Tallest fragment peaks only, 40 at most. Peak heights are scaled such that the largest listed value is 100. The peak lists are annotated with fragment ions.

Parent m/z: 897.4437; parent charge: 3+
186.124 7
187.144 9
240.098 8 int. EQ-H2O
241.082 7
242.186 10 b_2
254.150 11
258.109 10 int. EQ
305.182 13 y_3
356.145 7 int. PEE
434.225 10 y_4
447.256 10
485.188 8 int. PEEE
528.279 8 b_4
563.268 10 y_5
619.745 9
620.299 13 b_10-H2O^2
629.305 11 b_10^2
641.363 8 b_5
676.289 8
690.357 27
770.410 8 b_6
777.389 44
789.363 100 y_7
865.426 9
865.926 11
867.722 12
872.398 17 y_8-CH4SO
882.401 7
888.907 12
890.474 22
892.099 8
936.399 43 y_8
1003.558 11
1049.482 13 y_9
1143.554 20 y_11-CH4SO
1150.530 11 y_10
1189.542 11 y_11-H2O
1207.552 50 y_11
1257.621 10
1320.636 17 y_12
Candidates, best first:
* LKND[Carbamidomethyl]IEEQETLLGTIM[Oxidation]PEEESAK (prob. 30%)
* LK[Carbamidomethyl]NDIEEQETLLGTIM[Oxidation]PEEESAK (prob. 30%)
* [Carbamidomethyl]-LKNDIEEQETLLGTIM[Oxidation]PEEESAK (prob. 10%)
The fragments leave the site open.
Measured neutral mass: 2689.309 Da

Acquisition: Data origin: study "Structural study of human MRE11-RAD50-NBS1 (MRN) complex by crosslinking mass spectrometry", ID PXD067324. The biological material was derived from Homo sapiens. Protease used: trypsin. Instrument: Orbitrap Exploris 480. Fragment m/z values are singly charged equivalents where a charge could be assigned, and as recorded otherwise.